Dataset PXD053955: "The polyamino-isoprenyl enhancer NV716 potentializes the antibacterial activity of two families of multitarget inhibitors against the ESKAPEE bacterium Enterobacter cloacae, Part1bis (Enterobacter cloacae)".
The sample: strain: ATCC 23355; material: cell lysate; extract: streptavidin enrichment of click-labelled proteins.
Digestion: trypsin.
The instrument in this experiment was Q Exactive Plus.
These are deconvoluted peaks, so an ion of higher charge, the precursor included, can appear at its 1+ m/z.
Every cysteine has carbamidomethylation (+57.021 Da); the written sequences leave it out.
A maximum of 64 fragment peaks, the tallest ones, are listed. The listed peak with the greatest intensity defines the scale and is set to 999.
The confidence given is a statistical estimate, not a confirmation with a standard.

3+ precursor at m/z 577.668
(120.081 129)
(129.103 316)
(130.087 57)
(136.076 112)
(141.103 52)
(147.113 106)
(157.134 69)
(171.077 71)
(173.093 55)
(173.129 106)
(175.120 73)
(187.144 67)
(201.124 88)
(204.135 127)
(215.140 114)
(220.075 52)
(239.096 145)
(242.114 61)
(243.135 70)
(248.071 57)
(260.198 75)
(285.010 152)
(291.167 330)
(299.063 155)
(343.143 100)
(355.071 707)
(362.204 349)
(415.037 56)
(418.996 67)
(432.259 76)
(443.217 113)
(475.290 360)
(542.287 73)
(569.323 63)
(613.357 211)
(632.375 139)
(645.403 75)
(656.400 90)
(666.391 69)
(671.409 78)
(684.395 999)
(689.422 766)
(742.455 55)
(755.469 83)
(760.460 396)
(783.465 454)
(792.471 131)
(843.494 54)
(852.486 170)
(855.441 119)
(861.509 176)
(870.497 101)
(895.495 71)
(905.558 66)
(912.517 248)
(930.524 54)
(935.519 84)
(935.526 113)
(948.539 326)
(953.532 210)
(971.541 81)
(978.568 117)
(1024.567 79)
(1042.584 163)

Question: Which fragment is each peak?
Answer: 129.10 -> y_1-H2O, 130.09 -> y_1-NH3, 147.11 -> y_1, 173.09 -> y_4-NH3^2+, 187.14 -> LT-CO internal, 204.14 -> y_2, 215.14 -> LT internal, 243.14 -> LE internal, 291.17 -> y_3, 362.20 -> y_4, 443.22 -> LEEA internal, 475.29 -> y_5, 613.36 -> b_5, 656.40 -> a_6, 666.39 -> b_6-H2O, 671.41 -> y_7-H2O, 684.40 -> b_6, 689.42 -> y_7, 742.46 -> y_8-H2O, 755.47 -> a_7, 760.46 -> y_8, 783.47 -> b_7, 843.49 -> y_9-H2O, 852.49 -> b_8-H2O, 861.51 -> y_9, 870.50 -> b_8, 930.52 -> y_10-H2O, 948.54 -> y_10, 953.53 -> b_9-H2O, 971.54 -> b_9, 1024.57 -> b_10-H2O, 1042.58 -> b_10

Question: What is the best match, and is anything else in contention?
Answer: KILEEAVSTALTLASGK (0.99)